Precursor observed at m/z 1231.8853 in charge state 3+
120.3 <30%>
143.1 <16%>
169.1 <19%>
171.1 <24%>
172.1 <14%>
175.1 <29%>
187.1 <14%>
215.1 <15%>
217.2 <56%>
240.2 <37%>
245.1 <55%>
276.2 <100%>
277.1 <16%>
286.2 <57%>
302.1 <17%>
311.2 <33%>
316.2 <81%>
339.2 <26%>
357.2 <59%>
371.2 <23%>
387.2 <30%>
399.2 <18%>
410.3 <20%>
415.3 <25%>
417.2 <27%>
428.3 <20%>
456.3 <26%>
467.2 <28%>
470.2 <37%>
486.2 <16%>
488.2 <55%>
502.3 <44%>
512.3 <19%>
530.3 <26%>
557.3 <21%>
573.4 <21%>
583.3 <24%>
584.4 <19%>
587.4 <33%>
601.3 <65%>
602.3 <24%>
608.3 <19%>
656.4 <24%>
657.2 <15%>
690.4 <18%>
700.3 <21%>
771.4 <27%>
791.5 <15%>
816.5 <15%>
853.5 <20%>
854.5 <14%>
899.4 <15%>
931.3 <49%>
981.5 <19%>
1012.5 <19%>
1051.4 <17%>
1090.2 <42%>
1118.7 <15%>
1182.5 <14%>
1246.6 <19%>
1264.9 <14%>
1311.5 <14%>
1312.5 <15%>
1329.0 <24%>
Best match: TREFEQMEMEFFVEPSTAAEWHQYWIDTR, probability 90%
PTMs: none; Elemental formula: C167H233N41O51S2; Calculated monoisotopic mass: 3692.6341 Da; Intensity explained: 27%; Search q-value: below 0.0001; Stretches of unproven order: T1-E3, F4-Q6, M7-E8, F11-E14, P15-H22, W25-D27
Ions assigned:
- 276.2: y2
- 931.3: y15++
- 240.2: b2-H2O
- 387.2: b3
- 120.3: imm. F
- 175.1: y1
- 656.4: b10++
- 853.5: y6
- 981.5: y7
- 690.4: y5
- 1051.4: b8
- 486.2: y4-H2O
- 791.5: b6
- 1118.7: y8 or y18++
- 1312.5: b10 isotope
- 1311.5: b10
- 1182.5: b9
- 854.5: y6 isotope

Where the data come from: The biological material was derived from Mycolicibacterium smegmatis. The sample was digested using trypsin. MS instrument: Orbitrap Fusion. Fragment m/z values are accurate only to about 0.5.